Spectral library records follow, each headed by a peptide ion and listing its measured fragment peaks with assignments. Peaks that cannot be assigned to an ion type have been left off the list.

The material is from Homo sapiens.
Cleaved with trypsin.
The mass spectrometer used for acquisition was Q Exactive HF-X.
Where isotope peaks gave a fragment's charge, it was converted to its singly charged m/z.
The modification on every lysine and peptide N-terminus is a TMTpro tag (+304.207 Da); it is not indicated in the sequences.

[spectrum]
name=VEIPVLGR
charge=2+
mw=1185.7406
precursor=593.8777
           m/z  rel. int. [%]     assignment
       112.087              7  immonium R-17
       157.108              3          y1-18
       158.092             13          y1-17
       175.119             42             y1
       215.114             11          y2-17
       232.140              9             y2
       305.214              6        tag ion
       310.213             15   internal-IPV
       328.198             17          y3-17
       345.225              8             y3
       367.234              3  internal-PVLG
       376.288              9             a1
       404.283             14             b1
       505.331              2             a2
       533.326             39             b2
       541.346             40             y5
       618.415              7             a3
       637.403              4          y6-17
       646.410             54             b3
       654.430             54             y6
       743.463              5             b4
       765.463              2          y7-18
       783.473             17             y7
       814.536              2             a5
       842.532             17             b5
      1186.748            100         parent
Estimated probability: 99%

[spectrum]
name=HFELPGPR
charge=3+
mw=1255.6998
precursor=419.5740
           m/z  rel. int. [%]     assignment
       110.072             23     immonium H
       112.087              2  immonium R-17
       120.081            100     immonium F
       155.082              7    internal-PG
       158.093              4          y1-17
       175.119             13             y1
       213.627              6           y4^2
       221.640             21           b1^2
       249.124              5 internal-FE-28
       255.145             13          y2-17
       272.172              4             y2
       277.118              6    internal-FE
       305.214             19        tag ion
       312.167             10          y3-17
       329.193             11             y3
       409.220             21          y4-17
       414.279             20             a1
       426.246             55             y4
       442.274             64             b1
       522.304              1          y5-17
       539.330             12             y5
       561.346              2             a2
       589.342             13             b2
       650.362              2          y6-18
       668.372              8             y6
       690.390              5             a3
       718.385             12             b3
       815.441              6             y7
Estimated probability: 99%

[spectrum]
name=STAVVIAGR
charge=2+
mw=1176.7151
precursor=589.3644
           m/z  rel. int. [%]     assignment
       112.087              7  immonium R-17
       158.093             14          y1-17
       175.119             37             y1
       215.114              7          y2-17
       232.141              6             y2
       270.181              2   internal-AVV
       272.161              3   internal-TAV
       286.151              9          y3-17
       303.178              8             y3
       305.214              8        tag ion
       371.229              4  internal-TAVV
       392.246              5             b1
       399.236              3          y4-17
       416.262              6             y4
       493.295              3             b2
       515.330              6             y5
       564.332             17             b3
       580.360              2    parent-18^2
       614.398              3             y6
       635.406              3             a4
       663.401             37             b4
       685.437              6             y7
       762.469             29             b5
       786.485              8             y8
       875.554              5             b6
      1177.725            100         parent
Estimated probability: 99%